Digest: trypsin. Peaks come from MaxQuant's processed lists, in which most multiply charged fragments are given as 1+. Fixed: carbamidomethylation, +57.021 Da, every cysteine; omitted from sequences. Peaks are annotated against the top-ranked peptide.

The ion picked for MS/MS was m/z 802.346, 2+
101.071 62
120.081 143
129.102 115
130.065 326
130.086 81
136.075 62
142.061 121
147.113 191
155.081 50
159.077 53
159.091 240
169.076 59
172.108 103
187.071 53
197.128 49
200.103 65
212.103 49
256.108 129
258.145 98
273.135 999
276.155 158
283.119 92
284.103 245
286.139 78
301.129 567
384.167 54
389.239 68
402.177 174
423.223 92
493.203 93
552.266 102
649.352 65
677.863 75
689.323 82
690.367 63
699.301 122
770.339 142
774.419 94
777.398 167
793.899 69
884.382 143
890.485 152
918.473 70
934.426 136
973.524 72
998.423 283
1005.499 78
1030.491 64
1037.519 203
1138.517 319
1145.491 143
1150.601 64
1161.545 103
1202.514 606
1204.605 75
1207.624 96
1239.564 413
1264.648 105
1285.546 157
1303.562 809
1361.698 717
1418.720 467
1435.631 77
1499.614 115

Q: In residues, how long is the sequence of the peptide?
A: Residue count: 13.

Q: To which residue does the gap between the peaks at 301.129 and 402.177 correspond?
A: Delta = 101.048; match: threonine (T) (residue mass 101.048).

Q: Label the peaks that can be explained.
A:
* 120.081 = immonium F
* 129.102 = y1-H2O
* 130.086 = y1-NH3
* 147.113 = y1
* 159.077 = int. TG
* 159.091 = immonium W
* 258.145 = y2-H2O
* 273.135 = a2
* 276.155 = y2
* 283.119 = b2-H2O
* 284.103 = b2-NH3
* 301.129 = b2
* 384.167 = b3-H2O
* 402.177 = b3
* 423.223 = y3
* 552.266 = y4
* 699.301 = y5
* 770.339 = y6
* 884.382 = y7
* 934.426 = y8-CH4SO
* 998.423 = y8
* 1138.517 = y10-CH4SO
* 1145.491 = y9
* 1202.514 = y10
* 1239.564 = y11-CH4SO
* 1285.546 = y11-H2O
* 1303.562 = y11

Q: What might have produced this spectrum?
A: {"NWTGFNNAM(+15.99)EFEK": 0.99}

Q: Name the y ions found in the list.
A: y1, y2, y3, y4, y5, y6, y7, y8, y9, y10 and y11.